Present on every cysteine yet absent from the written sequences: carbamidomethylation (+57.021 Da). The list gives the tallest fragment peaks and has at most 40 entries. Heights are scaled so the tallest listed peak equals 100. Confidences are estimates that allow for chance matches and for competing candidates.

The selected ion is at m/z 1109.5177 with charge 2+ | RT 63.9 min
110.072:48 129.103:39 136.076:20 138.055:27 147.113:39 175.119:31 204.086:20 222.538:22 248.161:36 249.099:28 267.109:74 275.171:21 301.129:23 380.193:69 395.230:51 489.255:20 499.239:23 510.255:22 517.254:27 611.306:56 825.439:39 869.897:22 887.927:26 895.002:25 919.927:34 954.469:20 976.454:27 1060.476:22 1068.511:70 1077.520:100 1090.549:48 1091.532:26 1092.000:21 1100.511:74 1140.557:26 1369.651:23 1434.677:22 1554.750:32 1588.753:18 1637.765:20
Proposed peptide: EHIHM[Oxidation]NATQWETLTDFTK (almost certain, 99%)
Elemental formula: C97H144N26O32S; Mass error: +2.2 ppm; Intensity explained: 69%; Cleavages seen: 13 of 17; Measured neutral mass: 2217.021 Da
Fragment annotation: 110.07 immonium H; 129.10 y1-18; 147.11 y1; 248.16 y2; 249.10 b2-18; 267.11 b2; 380.19 b3; 395.23 y3; 489.26 a4; 499.24 b4-18; 510.26 y4; 517.25 b4; 611.31 y5; 825.44 y7; 887.93 y15-64^2; 919.93 y15^2; 954.47 y8; 976.45 y16^2; 1060.48 b9-18; 1077.52 parent-64^2; 1100.51 parent-18^2; 1140.56 y9; 1369.65 y11; 1554.75 y13

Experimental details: This one is from Homo sapiens. Proteins were cut into peptides with trypsin. Fragmentation method: HCD.